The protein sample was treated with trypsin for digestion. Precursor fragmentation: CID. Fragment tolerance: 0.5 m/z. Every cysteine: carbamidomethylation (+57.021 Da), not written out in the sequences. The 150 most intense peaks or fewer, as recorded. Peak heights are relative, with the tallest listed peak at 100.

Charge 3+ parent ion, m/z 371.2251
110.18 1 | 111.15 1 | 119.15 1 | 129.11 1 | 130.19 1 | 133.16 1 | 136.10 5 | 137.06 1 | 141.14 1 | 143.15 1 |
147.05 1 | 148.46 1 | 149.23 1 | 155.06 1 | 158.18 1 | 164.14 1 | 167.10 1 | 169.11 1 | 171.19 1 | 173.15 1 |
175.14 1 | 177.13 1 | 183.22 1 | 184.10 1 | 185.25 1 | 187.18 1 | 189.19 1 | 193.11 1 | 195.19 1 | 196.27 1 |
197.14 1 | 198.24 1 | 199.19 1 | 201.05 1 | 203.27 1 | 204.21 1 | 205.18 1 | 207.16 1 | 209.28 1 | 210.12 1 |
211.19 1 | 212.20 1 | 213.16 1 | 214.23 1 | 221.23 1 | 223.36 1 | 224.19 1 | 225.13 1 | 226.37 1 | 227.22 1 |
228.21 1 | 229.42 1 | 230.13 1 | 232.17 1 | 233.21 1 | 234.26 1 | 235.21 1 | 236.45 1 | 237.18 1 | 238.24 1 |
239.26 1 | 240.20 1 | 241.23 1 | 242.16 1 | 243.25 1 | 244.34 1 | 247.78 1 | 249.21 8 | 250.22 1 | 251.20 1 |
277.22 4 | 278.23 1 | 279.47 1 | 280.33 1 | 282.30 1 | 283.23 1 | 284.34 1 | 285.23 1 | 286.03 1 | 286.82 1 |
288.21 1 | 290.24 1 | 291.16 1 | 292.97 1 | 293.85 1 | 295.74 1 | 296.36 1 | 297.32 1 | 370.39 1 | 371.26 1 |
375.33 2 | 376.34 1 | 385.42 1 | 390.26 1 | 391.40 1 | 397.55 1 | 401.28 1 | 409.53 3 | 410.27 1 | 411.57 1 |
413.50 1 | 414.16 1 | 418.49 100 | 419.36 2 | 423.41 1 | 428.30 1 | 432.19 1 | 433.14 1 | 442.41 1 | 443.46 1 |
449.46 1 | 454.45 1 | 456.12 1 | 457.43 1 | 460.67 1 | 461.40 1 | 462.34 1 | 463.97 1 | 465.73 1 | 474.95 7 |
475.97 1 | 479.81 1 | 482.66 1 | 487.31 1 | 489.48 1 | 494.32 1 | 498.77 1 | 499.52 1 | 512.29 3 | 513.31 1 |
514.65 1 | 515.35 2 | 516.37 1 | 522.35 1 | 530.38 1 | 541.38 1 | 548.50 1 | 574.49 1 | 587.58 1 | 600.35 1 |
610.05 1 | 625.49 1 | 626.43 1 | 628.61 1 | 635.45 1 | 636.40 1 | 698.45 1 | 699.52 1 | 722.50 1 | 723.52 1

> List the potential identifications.
* YILPIHSIR (prob. 0.98)

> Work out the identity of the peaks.
a2: 249.21
b2: 277.22
y7-H2O 2+: 409.53
y7 2+: 418.49
y8 2+: 474.95
y4: 512.29
y4 M+1: 513.31

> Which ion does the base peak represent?
m/z 418.49 corresponds to y7 2+, i.e. the last 7 residues (LPIHSIR), charge 2+.

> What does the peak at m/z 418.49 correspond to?
Ion: y7 2+. m/z: 418.49. Corresponds to the last 7 residues (LPIHSIR), charge 2+.